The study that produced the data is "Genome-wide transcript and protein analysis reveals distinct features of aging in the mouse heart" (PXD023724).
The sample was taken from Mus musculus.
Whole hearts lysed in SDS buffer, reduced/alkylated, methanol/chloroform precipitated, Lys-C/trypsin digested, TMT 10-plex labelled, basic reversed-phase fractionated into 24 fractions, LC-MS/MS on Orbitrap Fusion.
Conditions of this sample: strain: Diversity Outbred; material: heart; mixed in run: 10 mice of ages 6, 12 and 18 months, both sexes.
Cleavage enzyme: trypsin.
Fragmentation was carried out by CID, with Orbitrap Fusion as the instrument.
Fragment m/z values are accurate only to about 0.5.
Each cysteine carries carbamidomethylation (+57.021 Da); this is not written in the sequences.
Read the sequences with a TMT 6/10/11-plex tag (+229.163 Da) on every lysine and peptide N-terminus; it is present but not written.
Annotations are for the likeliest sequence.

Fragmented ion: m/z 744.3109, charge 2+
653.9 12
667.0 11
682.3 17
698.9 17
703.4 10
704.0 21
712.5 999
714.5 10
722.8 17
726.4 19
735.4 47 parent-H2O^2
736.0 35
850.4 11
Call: TCFHCM[Oxidation]ACR
P(correct): 60%